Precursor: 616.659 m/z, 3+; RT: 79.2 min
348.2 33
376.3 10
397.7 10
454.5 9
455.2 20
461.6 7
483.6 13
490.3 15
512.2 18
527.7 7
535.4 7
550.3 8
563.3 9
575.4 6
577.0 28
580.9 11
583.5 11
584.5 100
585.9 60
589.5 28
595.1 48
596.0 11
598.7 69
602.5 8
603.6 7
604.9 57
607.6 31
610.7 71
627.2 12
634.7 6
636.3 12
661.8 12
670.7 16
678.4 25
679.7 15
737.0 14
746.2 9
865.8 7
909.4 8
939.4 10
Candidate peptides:
1) [+229.1629]-SHLQVDGGM[+15.9949]TSNK[+229.1629] [firm, 99%]
PTMs: a TMT 6/10/11-plex tag on the N-terminus, oxidation on M9 and a TMT 6/10/11-plex tag on K13
Molecular formula: C71[13C]8H132N20[15N]2O26S
Calculated mass: 1846.9613 Da
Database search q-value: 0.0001
From protein: Glycerol kinase (Gk, Q63060)
Location: 426-438
Measured neutral mass: 1846.955 Da
Peak identities: 610.7 = parent-H2O 3+; 585.9 = b(9) 2+; 348.2 = b(4) 2+; 678.4 = y(4); 455.2 = b(6) 2+; 512.2 = b(8) 2+; 490.3 = y(2); 679.7 = b(11) 2+; 737.0 = b(12) 2+; 483.6 = b(7) 2+; 636.3 = b(10) 2+; 376.3 = y(1); 939.4 = y(7); 397.7 = b(5) 2+; 909.4 = b(6); 550.3 = b(3)-NH3; 527.7 = y(8) 2+

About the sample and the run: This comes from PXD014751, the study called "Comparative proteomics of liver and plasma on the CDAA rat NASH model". Biological source: Rattus norvegicus. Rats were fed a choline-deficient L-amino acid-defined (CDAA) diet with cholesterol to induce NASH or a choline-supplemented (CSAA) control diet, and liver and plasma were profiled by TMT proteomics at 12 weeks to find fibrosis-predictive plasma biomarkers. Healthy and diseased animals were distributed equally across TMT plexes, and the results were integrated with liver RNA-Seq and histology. The sample: strain: Han Wistar (RjHan:WI); time: 12 weeks on diet; diet: CDAA and CSAA animals mixed in one TMT plex. For digestion, trypsin was used. Instrument used: Orbitrap Fusion Lumos. Fragmentation used: CID. Fragment masses are of low resolution, good to about 0.5 m/z.